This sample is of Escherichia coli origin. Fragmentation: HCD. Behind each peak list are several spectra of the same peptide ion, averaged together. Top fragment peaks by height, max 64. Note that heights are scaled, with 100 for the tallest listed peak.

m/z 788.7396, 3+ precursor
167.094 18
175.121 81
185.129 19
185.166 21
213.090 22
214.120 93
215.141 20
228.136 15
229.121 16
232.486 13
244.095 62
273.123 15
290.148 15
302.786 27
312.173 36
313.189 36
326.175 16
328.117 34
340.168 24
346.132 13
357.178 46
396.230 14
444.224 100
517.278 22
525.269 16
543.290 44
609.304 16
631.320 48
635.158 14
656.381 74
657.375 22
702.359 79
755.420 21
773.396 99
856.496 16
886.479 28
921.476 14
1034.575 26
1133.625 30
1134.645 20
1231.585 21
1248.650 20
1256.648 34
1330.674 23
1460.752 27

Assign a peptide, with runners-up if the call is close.
(succ)-VAVTELAHIVDETLAANNLDR
ID confidence: confident, 99%
Alternatives: nothing close

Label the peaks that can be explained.
- y1, 175.121
- y2-NH3, 273.123
- y2, 290.148
- internal DET-H2O, 328.117
- internal DET, 346.132
- y4, 517.278
- y5, 631.320
- y6, 702.359
- y7, 773.396
- y8, 886.479
- b8, 921.476
- b9, 1034.575
- b10, 1133.625
- b10 13C, 1134.645
- y11, 1231.585
- b11, 1248.650
- y12, 1330.674
- b13-H2O, 1460.752

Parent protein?
Beta-ketoacyl-[acyl-carrier-protein] synthase III (fabH, P0A6R0), residues 215 to 235.

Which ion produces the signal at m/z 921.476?
That's b8 at m/z 921.476, in other words the first 8 residues (VAVTELAH), charge 1+.

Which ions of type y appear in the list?
y1, y2, y4, y5, y6, y7, y8, y11 and y12.

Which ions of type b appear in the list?
b8, b9, b10 and b11.